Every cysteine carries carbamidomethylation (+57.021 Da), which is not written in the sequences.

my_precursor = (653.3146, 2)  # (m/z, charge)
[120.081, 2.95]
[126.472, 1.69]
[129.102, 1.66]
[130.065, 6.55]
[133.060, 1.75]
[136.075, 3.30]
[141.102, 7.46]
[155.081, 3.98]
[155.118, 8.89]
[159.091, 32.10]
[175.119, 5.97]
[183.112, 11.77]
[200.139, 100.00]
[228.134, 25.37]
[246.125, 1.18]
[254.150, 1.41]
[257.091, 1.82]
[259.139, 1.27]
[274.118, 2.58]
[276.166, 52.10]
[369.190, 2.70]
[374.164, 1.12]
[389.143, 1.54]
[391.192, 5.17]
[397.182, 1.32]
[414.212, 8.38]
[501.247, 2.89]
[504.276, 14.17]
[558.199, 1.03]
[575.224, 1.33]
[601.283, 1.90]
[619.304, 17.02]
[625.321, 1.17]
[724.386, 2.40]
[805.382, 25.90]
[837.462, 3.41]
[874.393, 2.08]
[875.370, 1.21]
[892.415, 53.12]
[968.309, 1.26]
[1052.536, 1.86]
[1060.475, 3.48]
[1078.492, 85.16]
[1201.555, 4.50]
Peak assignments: {"W immonium": 159.091, "y1": 175.119, "a2": 200.139, "b2": 228.134, "internal WS-CO": 246.125, "y2-NH3": 259.139, "internal WS": 274.118, "y2": 276.166, "y3-NH3": 374.164, "internal SWD": 389.143, "y3": 391.192, "b3": 414.212, "b4": 501.247, "y4": 504.276, "internal WSWD": 575.224, "y5": 619.304, "y6": 805.382, "y7": 892.415, "y8-H2O": 1060.475, "y8": 1078.492}
Assignment: NIWSWDIDTR (99%)
Mods: none | Formula: C59H84N16O18 | Precursor mass error: -0.2 ppm | Intensity explained: 85% | Backbone bonds with an ion: 8 of 9 | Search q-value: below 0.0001 | From protein: Uncharacterized protein (SMACR_00001, A0A8S8ZK00) | Protein positions: 106-115 | Protein's organism: Sordaria macrospora | Observed mass: 1304.615 Da

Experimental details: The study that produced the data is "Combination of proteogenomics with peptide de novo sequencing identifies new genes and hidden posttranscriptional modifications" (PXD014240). The sample originates from Sordaria macrospora. Recorded for this sample: strain: R19027 (wild type); genotype: wild type; genome: PRJNA391581; material: mycelium; time: 7 days; medium: BMM liquid medium; method: trypsin digestion, pH 8. Proteins were digested with trypsin.